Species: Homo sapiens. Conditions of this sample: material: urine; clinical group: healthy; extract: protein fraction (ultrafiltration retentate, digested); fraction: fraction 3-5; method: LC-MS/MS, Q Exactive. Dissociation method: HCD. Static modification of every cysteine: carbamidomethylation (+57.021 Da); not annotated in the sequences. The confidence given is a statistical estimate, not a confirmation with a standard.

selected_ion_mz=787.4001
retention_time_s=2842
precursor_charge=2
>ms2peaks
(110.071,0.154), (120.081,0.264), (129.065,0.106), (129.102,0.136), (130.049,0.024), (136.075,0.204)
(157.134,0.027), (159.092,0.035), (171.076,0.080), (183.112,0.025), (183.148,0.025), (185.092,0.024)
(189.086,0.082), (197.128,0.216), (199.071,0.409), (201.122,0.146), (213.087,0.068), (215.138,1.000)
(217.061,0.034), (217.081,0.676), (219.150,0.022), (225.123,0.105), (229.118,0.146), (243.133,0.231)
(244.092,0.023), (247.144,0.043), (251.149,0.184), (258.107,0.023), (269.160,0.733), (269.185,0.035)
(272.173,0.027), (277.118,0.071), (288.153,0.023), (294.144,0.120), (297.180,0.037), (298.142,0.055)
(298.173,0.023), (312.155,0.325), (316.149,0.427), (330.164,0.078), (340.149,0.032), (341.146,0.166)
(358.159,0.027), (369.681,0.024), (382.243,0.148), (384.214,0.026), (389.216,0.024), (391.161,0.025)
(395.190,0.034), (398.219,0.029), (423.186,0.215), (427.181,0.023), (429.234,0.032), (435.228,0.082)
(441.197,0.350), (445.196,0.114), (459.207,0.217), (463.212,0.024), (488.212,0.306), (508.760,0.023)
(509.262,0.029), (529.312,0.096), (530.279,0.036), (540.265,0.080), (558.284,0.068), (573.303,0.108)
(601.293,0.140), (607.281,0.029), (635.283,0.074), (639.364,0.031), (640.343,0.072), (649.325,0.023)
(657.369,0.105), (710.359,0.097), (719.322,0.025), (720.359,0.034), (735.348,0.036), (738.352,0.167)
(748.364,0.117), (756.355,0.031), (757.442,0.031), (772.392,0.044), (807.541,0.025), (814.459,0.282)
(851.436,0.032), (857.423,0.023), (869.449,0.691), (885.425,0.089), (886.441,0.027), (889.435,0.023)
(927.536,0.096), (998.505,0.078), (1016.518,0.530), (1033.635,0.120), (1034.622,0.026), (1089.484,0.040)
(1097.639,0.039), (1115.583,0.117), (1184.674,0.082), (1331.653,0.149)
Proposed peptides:
1. EISEVFPDQFIHL (confident)
PTMs: none
Calculated monoisotopic mass: 1572.7824 Da
Intensity explained: 72%
From protein: Beta-hexosaminidase subunit beta (HEXB, P07686)
Taxon: Homo sapiens
Residues the ladder does not order: E1-I2, H12-L13
Assignments:
| m/z | ion |
|---|---|
| 110.071 | imm H |
| 120.081 | imm F |
| 183.112 | internal IS-H2O |
| 185.092 | internal PD-CO |
| 189.086 | internal SE-CO |
| 199.071 | internal SE-H2O |
| 201.122 | internal IS |
| 213.087 | internal PD |
| 215.138 | a2 |
| 217.081 | internal SE |
| 219.150 | internal VF-CO |
| 225.123 | b2-H2O |
| 229.118 | internal EV |
| 243.133 | b2 |
| 244.092 | internal DQ |
| 247.144 | internal VF |
| 251.149 | y2-H2O |
| 269.160 | y2 |
| 312.155 | b3-H2O |
| 316.149 | internal SEV |
| 330.164 | b3 |
| 341.146 | internal PDQ |
| 382.243 | y3 |
| 389.216 | internal QFI |
| 391.161 | internal DQF |
| 398.219 | internal FIH |
| 429.234 | internal ISEV |
| 435.228 | y7++ |
| 441.197 | b4-H2O |
| 459.207 | b4 |
| 488.212 | internal FPDQ |
| 508.760 | y8++ |
| 529.312 | y4 |
| 540.265 | b5-H2O |
| 601.293 | internal PDQFI |
| 640.343 | y5-NH3 |
| 657.369 | y5 |
| 738.352 | internal PDQFIH |
| 772.392 | y6 |
| 851.436 | y7-H2O |
| 869.449 | y7 |
| 998.505 | y8-H2O |
| 1016.518 | y8 |
| 1115.583 | y9 |
| 1331.653 | y11 |